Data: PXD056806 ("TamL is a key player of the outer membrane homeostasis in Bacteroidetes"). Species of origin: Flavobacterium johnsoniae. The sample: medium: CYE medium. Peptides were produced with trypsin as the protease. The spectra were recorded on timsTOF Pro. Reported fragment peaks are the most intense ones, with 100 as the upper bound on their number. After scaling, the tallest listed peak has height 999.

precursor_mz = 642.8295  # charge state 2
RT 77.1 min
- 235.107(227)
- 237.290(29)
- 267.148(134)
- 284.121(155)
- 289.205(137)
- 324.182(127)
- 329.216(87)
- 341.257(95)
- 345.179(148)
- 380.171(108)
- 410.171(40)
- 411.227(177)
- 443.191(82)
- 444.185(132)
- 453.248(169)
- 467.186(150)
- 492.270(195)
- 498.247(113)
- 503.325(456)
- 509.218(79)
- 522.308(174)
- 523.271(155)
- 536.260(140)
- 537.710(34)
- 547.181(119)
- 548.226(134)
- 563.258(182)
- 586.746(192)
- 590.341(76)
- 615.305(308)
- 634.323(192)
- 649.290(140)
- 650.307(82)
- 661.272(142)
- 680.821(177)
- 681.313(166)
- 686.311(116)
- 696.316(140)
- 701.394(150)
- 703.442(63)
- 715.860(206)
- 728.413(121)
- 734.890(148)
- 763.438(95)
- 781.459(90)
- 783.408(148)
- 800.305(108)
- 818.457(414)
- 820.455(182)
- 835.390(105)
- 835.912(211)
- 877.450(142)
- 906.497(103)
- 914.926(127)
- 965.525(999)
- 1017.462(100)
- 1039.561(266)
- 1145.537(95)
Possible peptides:
#1 DGFFDLSIGVSK [strong]
Modifications: none
Mass error: +3.6 ppm
Cleavages seen: 5 of 11
Species: Flavobacterium johnsoniae
Neutral mass: 1283.644 Da
Fragment matches: 410.171 = int FFD; 467.186 = b4+; 503.325 = y5+; 590.341 = y6+; 634.323 = prec-NH3++; 703.442 = y7+; 818.457 = y8+; 965.525 = y9+